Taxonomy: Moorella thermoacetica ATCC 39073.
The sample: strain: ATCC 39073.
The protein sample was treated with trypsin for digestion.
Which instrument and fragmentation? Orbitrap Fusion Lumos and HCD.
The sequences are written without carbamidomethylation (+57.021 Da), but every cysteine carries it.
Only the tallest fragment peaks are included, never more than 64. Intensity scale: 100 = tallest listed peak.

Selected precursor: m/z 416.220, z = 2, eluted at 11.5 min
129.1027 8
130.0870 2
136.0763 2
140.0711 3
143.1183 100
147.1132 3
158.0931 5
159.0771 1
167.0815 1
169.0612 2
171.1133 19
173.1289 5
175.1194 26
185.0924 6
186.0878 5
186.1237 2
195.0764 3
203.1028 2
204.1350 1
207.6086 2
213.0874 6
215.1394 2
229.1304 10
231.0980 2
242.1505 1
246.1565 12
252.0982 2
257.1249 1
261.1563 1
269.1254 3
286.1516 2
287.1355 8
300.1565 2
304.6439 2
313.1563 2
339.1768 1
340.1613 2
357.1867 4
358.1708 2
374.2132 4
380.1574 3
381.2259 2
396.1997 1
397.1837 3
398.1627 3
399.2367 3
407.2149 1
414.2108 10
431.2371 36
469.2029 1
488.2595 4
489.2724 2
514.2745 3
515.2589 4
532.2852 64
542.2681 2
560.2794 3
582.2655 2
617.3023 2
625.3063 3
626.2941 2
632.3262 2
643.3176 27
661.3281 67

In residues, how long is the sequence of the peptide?
8 residues.

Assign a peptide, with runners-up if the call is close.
{"GLETGQAR": "99%"}

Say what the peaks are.
143.12 (a2), 661.33 (y6), 532.29 (y5), 431.24 (y4), 643.32 (y6-18), 175.12 (y1), 171.11 (b2), 246.16 (y2), 414.21 (y4-17), 229.13 (y2-17), 287.14 (TGQ internal), 213.09 (ET-18 internal), 158.09 (y1-17), 186.09 (GQ internal), 374.21 (y3), 515.26 (y5-17), 357.19 (y3-17), 514.27 (y5-18), 269.13 (TGQ-18 internal), 207.61 (y4-17^2+), 358.17 (TGQA internal), 231.10 (ET internal), 300.16 (b3), 203.10 (ET-28 internal), 257.12 (GQA internal), 159.08 (TG internal), 407.21 (parent-18^2+)

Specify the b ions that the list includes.
b2 and b3.

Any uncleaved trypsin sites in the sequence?
There are none.

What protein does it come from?
Triosephosphate isomerase (tpiA, Q2RLU0), residues 152 to 159 (shared; other genes: 1).

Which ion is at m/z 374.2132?
m/z 374.2132 = y3; the last 3 residues (QAR), charge 1+.